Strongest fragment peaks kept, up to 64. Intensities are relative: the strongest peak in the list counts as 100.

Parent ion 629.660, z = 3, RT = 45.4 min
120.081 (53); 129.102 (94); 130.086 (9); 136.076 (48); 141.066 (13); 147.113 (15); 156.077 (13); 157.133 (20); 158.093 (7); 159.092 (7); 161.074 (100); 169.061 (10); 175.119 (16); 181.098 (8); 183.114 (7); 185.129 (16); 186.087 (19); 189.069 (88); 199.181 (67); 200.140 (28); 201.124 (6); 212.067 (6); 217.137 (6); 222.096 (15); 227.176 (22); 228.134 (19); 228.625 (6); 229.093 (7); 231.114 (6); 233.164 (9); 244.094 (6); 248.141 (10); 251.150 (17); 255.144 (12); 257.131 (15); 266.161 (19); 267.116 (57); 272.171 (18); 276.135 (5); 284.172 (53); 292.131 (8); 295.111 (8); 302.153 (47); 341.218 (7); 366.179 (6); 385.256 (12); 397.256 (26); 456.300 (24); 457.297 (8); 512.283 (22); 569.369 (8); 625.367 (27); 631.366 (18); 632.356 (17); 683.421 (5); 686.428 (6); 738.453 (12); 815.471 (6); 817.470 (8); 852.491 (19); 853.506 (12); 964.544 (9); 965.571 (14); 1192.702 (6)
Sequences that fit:
1. MYQFLDKFMNIALPR (0.99)
Formula: C88H135N21O21S2
Calculated mass: 1885.9583 Da
Explained intensity: 21%
Backbone bonds with an ion: 7 of 14
Neutral mass: 1885.958 Da
Residues whose order the peaks leave open: M1-Y2, Q3-M9
Fragment assignments: a2 267.116; immonium F 120.081; immonium Y 136.076; y4 456.300; y2 272.171; y1 175.119; y2-NH3 255.144; y3 385.256; y5 569.369; b2 295.111; y1-NH3 158.093; y6 683.421

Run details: The peptides result from digestion with trypsin. Note that the data were acquired on Q Exactive HF with HCD fragmentation.